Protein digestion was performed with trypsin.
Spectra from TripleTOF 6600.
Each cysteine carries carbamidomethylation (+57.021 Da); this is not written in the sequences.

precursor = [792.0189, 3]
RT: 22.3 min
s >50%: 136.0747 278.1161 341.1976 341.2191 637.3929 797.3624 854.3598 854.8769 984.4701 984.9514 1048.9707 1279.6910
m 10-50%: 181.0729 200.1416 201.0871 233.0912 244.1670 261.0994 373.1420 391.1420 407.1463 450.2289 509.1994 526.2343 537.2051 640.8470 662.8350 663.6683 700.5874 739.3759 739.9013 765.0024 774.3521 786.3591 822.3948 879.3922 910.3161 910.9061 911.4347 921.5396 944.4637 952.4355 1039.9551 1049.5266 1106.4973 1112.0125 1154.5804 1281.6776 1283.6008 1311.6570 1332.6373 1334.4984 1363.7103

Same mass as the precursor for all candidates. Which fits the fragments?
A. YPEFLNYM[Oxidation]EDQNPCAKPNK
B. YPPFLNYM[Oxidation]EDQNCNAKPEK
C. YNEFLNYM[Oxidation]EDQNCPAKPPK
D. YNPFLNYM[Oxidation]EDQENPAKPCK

The peptide is YNEFLNYM[Oxidation]EDQNCPAKPPK (C). b and y ions matched to peaks: 0 for A, 1 for B, 12 for C and 2 for D.

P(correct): 99%
Marked peaks: Imm-Y at 136.0747; internal-AK at 200.1416; y2 at 244.1670; b2 at 278.1161; y3 at 341.2191; b3 at 407.1463; b4-NH3 at 537.2051; y6 at 637.3929; precursor-NH3 3+ at 786.3591; y13 2+ at 797.3624; y14 2+ at 854.3598; y15 2+ at 910.9061; y16 2+ at 984.4701; y17-H2O 2+ at 1039.9551; y17 2+ at 1048.9707; y10 at 1154.5804; y11 at 1283.6008